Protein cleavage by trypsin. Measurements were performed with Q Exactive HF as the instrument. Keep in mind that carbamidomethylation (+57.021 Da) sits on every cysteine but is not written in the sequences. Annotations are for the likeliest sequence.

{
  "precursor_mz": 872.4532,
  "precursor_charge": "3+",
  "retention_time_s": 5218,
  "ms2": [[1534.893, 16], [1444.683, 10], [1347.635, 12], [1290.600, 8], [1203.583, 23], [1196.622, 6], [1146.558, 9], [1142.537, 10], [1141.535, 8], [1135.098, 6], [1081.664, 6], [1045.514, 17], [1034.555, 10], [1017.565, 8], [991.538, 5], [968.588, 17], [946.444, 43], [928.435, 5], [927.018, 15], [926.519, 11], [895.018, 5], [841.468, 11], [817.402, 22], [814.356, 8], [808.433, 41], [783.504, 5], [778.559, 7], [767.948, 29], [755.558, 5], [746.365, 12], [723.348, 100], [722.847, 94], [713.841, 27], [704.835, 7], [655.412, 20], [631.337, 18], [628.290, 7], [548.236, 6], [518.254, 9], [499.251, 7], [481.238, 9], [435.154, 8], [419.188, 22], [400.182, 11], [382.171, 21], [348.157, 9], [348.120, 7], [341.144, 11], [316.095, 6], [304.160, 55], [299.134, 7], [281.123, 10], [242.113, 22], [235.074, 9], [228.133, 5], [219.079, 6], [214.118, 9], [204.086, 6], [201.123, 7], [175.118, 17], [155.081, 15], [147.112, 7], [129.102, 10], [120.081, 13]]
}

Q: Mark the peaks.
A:
y1: 147.112
y7: 655.412
y8: 783.504
y10: 968.588
y11: 1081.664
y15: 1534.893
y15(2+): 767.948
y16(2+): 841.468
y18(2+): 926.519
y20(2+): 1034.555
b2: 201.123
b3: 348.157
b5: 548.236
y1-H2O: 129.102
y18(2+) M+1: 927.018

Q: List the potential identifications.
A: LSM[+15.9949]AESEGLM[+15.9949]PQDLINAKPVAAAVK
Estimated confidence: 0.99

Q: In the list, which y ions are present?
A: y1, y7, y8, y10, y11, y15, y16, y18 and y20.

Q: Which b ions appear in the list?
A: b2, b3 and b5.

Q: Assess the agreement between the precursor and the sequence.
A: Theoretical m/z 872.4522; mass error +1.2 ppm.